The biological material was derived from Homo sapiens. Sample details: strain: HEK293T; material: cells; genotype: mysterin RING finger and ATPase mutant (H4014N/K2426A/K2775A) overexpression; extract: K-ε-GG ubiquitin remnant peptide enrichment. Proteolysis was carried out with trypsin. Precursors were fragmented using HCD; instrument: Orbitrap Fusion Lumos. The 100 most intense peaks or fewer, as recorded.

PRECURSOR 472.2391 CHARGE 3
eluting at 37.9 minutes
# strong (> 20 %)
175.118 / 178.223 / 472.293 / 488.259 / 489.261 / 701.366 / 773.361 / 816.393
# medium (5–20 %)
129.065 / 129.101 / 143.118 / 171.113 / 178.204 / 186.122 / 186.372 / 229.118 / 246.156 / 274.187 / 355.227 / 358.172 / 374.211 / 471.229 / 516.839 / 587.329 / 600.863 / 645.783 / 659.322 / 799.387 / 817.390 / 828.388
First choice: GAIDK(gg)DNVNQAR (99%)
Share of listed intensity explained: 51%
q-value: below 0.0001
Source protein: Paraneoplastic antigen Ma1 (PNMA1, Q8ND90)
Taxon: Homo sapiens
Neutral mass: 1413.695 Da
Fragment matches:
m/z 129.065: b2
m/z 175.118: y1
m/z 229.118: internal-ID
m/z 246.156: y2
m/z 358.172: internal-DK(gg)
m/z 374.211: y3
m/z 488.259: y4
m/z 489.261: y4 13C
m/z 587.329: y5
m/z 701.366: y6
m/z 816.393: y7
m/z 817.390: y7 13C
m/z 828.388: b7